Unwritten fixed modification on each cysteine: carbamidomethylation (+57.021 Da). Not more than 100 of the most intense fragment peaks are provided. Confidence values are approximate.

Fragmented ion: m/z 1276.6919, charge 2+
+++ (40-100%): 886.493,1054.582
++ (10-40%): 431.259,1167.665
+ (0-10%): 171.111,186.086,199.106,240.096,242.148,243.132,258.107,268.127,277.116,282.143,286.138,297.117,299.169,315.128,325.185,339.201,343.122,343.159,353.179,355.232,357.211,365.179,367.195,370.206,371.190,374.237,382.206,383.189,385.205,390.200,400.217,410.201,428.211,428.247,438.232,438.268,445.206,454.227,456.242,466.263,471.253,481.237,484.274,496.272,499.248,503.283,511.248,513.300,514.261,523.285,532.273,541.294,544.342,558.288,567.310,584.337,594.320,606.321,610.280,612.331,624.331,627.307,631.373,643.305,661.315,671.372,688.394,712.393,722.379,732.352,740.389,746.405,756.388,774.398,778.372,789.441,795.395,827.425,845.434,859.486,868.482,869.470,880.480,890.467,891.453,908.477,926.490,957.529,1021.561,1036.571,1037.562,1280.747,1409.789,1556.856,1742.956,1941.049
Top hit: IEQGLAPTSVFELLPAPTGSIGNIK
Probability: 0.99
Runners-up: none close
PTMs: none; Elemental formula: C116H190N28O36; Monoisotopic mass: 2551.3898 Da; Mass error: -8.0 ppm; Protein match: ABC transporter related (Fjoh_2622, A5FGL8); Residues: 383-407; Organism: Flavobacterium johnsoniae
Labelled peaks: 374.237 (y3), 431.259 (y4), 544.342 (y5), 631.373 (y6), 688.394 (y7), 789.441 (y8), 886.493 (y9), 957.529 (y10), 1054.582 (y11), 1167.665 (y12), 584.337 (y12(2+)), 1280.747 (y13), 1409.789 (y14), 1556.856 (y15), 1742.956 (y17), 1941.049 (y19), 243.132 (b2), 371.190 (b3), 428.211 (b4), 541.294 (b5), 612.331 (b6), 357.211 (y3-17), 671.372 (y7-17), 868.482 (y9-18), 869.470 (y9-17), 1036.571 (y11-18), 1037.562 (y11-17), 353.179 (b3-18), 410.201 (b4-18), 523.285 (b5-18), 594.320 (b6-18), 400.217 (a4), 513.300 (a5), 171.111 (internal-GL), 186.086 (internal-QG), 199.106 (internal-PT), 240.096 (internal-EQ-18), 242.148 (internal-GLA), 258.107 (internal-EQ), 268.127 (internal-PTS-18), 277.116 (internal-FE), 286.138 (internal-PTS), 297.117 (internal-EQG-18), 299.169 (internal-QGL), 315.128 (internal-EQG), 339.201 (internal-GLAP), 343.159 (internal-PTGS), 367.195 (internal-PAPT), 370.206 (internal-QGLA), 385.205 (internal-PTSV), 390.200 (internal-FEL), 456.242 (internal-PTGSI), 503.283 (internal-FELL), 511.248 (internal-PAPTGS), 532.273 (internal-PTSVF), 661.315 (internal-PTSVFE)

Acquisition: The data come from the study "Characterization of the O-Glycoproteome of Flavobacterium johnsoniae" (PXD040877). The specimen is from Flavobacterium johnsoniae UW101. The sample: strain: UW101; material: soluble fraction; extract: SDS-PAGE gel bands, trypsin digest. The proteins were cleaved with trypsin. Source instrument: Orbitrap Fusion Lumos.